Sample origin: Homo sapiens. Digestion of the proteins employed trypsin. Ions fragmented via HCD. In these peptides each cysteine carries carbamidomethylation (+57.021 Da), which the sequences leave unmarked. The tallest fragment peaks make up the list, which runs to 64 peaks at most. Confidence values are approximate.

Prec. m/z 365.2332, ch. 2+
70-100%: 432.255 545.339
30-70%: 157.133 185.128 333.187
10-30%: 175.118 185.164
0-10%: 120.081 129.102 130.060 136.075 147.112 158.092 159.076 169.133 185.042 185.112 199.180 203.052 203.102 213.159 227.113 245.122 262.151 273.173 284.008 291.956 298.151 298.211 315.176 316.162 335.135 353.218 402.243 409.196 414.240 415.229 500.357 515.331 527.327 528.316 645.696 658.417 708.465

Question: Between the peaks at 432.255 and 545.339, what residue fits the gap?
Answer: gap=113.084; residue=leucine or isoleucine (L/I); residue mass=113.084

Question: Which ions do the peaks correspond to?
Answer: y1 at 175.118; y2 at 262.151; y3 at 333.187; y4 at 432.255; y5 at 545.339; y5++ at 273.173; y6 at 658.417; b2 at 185.128; b3 at 298.211; y1-NH3 at 158.092; y2-NH3 at 245.122; y3-H2O at 315.176; y3-NH3 at 316.162; y4-H2O at 414.240; y4-NH3 at 415.229; y5-H2O at 527.327; y5-NH3 at 528.316; a2 at 157.133; AS internal at 159.076; IV-CO internal at 185.164; IV internal at 213.159

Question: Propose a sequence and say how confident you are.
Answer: ALIVASR (99%)